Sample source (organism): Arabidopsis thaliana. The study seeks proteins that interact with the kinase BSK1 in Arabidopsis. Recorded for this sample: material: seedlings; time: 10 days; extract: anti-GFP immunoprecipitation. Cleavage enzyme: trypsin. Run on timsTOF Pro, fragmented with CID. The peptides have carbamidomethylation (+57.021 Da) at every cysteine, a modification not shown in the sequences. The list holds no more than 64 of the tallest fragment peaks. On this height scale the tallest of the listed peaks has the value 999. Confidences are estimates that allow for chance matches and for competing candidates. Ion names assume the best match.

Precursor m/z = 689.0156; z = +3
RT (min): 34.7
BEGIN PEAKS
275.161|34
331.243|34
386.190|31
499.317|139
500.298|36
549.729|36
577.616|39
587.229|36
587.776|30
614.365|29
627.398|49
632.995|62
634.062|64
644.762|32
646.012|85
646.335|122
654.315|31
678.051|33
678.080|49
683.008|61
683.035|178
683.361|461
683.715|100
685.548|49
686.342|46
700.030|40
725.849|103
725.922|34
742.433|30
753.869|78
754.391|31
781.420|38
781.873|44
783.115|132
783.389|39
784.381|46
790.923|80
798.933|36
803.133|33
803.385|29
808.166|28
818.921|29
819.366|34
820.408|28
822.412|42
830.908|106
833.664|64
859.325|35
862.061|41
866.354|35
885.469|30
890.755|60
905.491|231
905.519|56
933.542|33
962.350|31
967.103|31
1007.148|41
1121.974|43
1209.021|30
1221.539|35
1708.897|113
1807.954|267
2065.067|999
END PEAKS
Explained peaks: {"y6": 627.398, "y7": 742.433, "y8": 905.491, "y14": 1708.897, "y15": 1807.954, "y16(3+)": 646.012, "b6(2+)": 386.190, "y13-18(2+)": 781.420, "b13-18(2+)": 803.385, "precursor-18(3+)": 683.008, "precursor-17(3+)": 683.361, "precursor": 2065.067}
Candidate: EQVEERLEFYDKGVAPR
Certainty: 0.90
Molecular formula: C91H141N25O30 | Calculated mass: 2064.0276 Da | Share of listed intensity explained: 47% | Cleavages seen: 7 of 16 | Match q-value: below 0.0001 | Precursor neutral mass: 2064.025 Da